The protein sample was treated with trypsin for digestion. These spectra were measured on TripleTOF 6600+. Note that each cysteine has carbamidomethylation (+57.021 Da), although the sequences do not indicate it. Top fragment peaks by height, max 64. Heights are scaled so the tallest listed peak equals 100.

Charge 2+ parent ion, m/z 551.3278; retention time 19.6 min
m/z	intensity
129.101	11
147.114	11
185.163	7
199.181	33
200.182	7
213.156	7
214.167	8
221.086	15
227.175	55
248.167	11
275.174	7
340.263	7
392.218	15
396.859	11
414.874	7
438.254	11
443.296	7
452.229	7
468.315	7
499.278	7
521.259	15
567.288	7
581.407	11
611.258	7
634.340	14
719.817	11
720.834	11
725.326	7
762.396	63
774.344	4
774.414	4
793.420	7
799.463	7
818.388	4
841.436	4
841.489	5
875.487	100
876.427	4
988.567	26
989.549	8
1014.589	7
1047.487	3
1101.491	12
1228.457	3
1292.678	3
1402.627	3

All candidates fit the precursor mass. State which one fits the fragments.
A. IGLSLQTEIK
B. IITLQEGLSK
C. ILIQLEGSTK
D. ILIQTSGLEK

The answer is C.

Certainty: very strong, 99%
Peak assignments: y1 at 147.114, a2 at 199.181, a2+i at 200.182, b2 at 227.175, b3 at 340.263, y4 at 392.218, b4 at 468.315, y5 at 521.259, b5 at 581.407, y6 at 634.340, y7 at 762.396, y8 at 875.487, y9 at 988.567